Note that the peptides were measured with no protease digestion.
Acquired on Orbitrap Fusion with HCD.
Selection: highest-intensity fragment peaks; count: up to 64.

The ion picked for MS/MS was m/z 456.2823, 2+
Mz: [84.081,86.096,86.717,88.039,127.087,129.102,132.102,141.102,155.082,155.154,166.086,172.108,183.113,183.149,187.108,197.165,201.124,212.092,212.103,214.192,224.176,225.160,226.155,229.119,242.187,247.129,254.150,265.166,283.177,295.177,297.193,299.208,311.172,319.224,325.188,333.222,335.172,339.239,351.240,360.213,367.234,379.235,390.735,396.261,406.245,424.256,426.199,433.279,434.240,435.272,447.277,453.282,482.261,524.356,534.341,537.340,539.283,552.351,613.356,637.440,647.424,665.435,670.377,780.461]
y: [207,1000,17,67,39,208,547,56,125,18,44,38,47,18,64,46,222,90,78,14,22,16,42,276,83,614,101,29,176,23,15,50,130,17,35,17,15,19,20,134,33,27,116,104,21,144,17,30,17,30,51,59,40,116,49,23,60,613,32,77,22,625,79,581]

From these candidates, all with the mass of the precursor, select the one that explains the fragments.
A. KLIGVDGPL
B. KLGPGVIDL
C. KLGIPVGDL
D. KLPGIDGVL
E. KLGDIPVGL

B, sequence KLGPGVIDL. Matches (b and y ions) = 5 for A, 14 for B, 10 for C, 7 for D and 7 for E.

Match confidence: 99%
Ion assignments: y1 132.102, y2 247.129, y3 360.213, y6 613.356, y7 670.377, b2 242.187, b3 299.208, b4 396.261, b5 453.282, b6 552.351, b7 665.435, b7++ 333.222, b8 780.461, b8++ 390.735, y2-H2O 229.119, b2-H2O 224.176, b2-NH3 225.160, b4-NH3 379.235, b5-H2O 435.272, b6-H2O 534.341, b7-H2O 647.424, a2 214.192, a6 524.356, a7 637.440, precursor-H2O++ 447.277, int. GP-CO 127.087, int. GP 155.082, int. GPG 212.103, int. PGV 254.150, int. GPGV 311.172, int. LGPG 325.188, int. PGVI 367.234, int. PGVID 482.261, imm K-NH3 84.081, imm L/I 86.096, imm D 88.039